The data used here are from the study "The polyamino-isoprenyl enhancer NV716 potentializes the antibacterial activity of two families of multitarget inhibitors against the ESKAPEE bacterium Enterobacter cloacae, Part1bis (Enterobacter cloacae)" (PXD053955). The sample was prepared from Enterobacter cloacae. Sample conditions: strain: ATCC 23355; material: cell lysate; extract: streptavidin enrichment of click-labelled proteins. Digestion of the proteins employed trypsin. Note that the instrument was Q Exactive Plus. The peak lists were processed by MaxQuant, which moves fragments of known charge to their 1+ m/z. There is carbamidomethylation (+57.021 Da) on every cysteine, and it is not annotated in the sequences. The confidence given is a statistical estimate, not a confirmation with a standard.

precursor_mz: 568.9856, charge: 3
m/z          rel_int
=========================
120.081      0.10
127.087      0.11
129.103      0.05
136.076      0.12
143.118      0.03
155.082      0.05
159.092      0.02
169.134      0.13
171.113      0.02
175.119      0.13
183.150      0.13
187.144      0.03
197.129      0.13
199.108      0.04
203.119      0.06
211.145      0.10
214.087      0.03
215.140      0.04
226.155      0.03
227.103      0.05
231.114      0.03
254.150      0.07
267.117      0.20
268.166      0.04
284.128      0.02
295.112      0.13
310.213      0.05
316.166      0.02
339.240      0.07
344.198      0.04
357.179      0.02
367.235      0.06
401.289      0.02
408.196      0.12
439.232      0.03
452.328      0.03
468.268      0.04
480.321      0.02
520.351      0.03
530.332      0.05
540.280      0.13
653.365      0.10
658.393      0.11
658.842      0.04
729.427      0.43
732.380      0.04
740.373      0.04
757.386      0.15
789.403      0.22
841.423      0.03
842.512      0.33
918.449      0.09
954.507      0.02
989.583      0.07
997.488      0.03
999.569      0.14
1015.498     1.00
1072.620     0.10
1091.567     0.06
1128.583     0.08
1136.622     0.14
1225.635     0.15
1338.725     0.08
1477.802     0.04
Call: LGPVLPLPEGYTGHVR, probability 99%
Modified residues: none; Formula: C79H125N21O21; Monoisotopic mass: 1703.9359 Da; Mass error: -0.5 ppm; Explained intensity: 39%; Bonds covered: 11 of 15; Measured neutral mass: 1703.935 Da
Peak identities:
136.076  immonium Y
143.118  a(2)
171.113  b(2)
175.119  y(1)
254.150  internal-GPV
268.166  b(3)
310.213  internal-PVL
339.240  a(4)
367.235  b(4)
468.268  y(4)
480.321  b(5)
520.351  internal-PVLPL
732.380  y(6)
789.403  y(7)
918.449  y(8)
997.488  y(9)-H2O
1015.498  y(9)
1128.583  y(10)
1225.635  y(11)
1338.725  y(12)